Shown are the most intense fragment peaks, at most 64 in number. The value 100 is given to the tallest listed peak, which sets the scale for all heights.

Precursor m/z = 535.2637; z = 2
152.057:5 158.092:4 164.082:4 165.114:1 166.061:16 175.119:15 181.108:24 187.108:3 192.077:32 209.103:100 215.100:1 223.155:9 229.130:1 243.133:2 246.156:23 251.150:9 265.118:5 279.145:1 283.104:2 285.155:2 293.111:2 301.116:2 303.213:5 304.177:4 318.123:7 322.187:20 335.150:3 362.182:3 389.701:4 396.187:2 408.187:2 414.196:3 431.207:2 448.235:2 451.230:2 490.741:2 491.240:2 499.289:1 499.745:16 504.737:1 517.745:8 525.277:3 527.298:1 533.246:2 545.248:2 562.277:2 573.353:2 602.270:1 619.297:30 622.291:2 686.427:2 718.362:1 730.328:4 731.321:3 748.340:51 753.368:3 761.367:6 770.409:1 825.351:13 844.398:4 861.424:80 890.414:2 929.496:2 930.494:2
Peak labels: 158.092: y1-NH3 | 175.119: y1 | 181.108: a2 | 209.103: b2 | 223.155: HL-CO internal | 243.133: LE internal | 251.150: HL internal | 283.104: EGN-H2O internal | 285.155: GNL internal | 301.116: EGN internal | 304.177: b3-H2O | 318.123: y2-NH3 | 322.187: b3 | 335.150: y2 | 414.196: LEGN internal | 431.207: y3-NH3 | 448.235: y3 | 451.230: b4 | 490.741: y8-H2O++ | 491.240: y8-H2O++ 13C | 499.745: y8++ | 545.248: y4-NH3 | 562.277: y4 | 602.270: y5-NH3 | 619.297: y5 | 622.291: b6 | 730.328: y6-H2O | 731.321: y6-NH3 | 748.340: y6 | 844.398: y7-NH3 | 861.424: y7
Top hit: AHLEGNLC[Carbamidomethyl]R (99%)
Theoretical neutral mass: 1068.5135 Da
Matched intensity: 72%
Bonds covered: 8 of 8
Protein: Carbon-monoxide dehydrogenase, small subunit (coxS-1, Q5LT96)
Residues: 128-136
Taxon: Ruegeria pomeroyi
Neutral mass: 1068.513 Da
Residues the ladder does not order: none

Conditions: Species listed for the study: Alteromonas macleodii and Ruegeria pomeroyi DSS-3. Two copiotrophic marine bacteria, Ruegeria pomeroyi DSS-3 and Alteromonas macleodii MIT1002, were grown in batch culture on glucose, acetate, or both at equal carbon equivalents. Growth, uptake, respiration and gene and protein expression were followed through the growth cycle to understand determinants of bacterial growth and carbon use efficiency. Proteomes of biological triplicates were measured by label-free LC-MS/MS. Digested with trypsin. The peptides were measured on Orbitrap Fusion.